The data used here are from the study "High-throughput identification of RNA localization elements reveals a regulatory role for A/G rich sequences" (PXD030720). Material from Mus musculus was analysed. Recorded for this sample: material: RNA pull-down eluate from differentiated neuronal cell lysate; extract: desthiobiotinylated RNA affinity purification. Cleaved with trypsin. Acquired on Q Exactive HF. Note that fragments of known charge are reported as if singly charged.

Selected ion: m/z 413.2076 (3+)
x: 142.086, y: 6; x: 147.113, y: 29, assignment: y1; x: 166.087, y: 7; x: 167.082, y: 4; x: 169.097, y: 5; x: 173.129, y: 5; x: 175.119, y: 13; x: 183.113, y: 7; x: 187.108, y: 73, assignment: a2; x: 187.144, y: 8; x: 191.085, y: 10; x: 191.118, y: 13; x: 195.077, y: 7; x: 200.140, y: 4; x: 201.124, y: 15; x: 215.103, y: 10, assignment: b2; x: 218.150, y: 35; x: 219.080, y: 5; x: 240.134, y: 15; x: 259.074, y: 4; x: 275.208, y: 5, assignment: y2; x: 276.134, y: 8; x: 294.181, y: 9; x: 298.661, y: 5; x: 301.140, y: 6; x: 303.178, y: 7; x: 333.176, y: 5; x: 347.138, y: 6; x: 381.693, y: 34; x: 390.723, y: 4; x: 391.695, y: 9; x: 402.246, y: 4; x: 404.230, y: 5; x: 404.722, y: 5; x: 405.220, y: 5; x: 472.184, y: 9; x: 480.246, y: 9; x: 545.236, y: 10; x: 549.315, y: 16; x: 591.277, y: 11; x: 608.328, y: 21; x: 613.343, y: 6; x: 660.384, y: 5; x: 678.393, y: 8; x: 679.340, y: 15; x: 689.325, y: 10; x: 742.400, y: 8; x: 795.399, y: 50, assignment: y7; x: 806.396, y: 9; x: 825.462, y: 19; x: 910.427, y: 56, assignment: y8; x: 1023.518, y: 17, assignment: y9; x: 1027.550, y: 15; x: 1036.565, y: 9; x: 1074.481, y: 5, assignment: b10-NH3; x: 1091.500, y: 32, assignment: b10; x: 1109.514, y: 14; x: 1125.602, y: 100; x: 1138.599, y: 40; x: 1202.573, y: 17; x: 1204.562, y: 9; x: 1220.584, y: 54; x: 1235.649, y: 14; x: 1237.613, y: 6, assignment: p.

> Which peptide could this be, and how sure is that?
DVIDGGDQYKK 98%